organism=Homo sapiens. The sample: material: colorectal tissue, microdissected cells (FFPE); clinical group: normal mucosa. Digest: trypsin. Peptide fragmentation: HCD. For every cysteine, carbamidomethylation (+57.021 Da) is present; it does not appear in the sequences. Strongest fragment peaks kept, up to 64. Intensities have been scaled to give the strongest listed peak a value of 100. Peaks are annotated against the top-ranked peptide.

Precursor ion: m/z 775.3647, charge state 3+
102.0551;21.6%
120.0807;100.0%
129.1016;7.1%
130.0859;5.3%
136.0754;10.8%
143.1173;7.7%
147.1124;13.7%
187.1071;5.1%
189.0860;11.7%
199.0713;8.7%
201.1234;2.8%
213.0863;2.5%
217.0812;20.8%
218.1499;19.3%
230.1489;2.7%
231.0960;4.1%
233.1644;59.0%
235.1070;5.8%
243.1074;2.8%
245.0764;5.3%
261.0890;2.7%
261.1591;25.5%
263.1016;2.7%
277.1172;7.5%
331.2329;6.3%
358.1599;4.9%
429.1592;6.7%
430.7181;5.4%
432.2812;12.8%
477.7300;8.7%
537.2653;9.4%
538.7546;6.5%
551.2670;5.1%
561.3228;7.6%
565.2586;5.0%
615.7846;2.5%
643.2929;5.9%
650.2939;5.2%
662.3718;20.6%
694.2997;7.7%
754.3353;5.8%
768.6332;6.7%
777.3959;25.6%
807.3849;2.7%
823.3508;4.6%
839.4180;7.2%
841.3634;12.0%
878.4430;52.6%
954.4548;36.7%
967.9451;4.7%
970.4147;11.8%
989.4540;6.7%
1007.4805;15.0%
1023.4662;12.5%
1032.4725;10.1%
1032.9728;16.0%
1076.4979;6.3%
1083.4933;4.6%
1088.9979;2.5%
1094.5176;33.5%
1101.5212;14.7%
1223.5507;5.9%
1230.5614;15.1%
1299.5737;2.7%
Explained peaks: 147.1124 is y_1 +K; 218.1499 is y_2 +A; 331.2329 is y_3 +I; 432.2812 is y_4 +T; 561.3228 is y_5 +E; 662.3718 is y_6 +T; 777.3959 is y_7 +D; 878.4430 is y_8 +T; 1007.4805 is y_9 +E; 1094.5176 is y_10 +S; 1223.5507 is y_11 +E; 967.9451 is y_17++; 1032.4725 is y_18++ +E; 1088.9979 is y_19++ +L; 261.1591 is b_2 +FL; 954.4548 is b_8; 477.7300 is b_8++; 1101.5212 is b_9 +F; 551.2670 is b_9++; 1230.5614 is b_10 +E; 615.7846 is b_10++; 129.1016 is y_1-H2O; 130.0859 is y_1-NH3; 201.1234 is y_2-NH3; 430.7181 is y_8-H2O++; 1076.4979 is y_10-H2O; 538.7546 is y_10-H2O++; 1023.4662 is y_18-H2O++; 1299.5737 is b_11-H2O; 650.2939 is b_11-H2O++; 823.3508 is b_14-NH3++; 233.1644 is a_2; 189.0860 is internal ES-CO; 199.0713 is internal ES-H2O; 213.0863 is internal ET-H2O; 217.0812 is internal ES; 231.0960 is internal ET; 277.1172 is internal EF; 102.0551 is immonium E; 120.0807 is immonium F; 136.0754 is immonium Y; 1032.9728 is y_18++ isotope
Best match: FLESKGYEFESETDTETIAK - 99%
Theoretical neutral mass: 2323.0744 Da
Intensity explained: 83%
Bond coverage: 15 of 19
Protein's organism: Homo sapiens
Observed mass: 2323.072 Da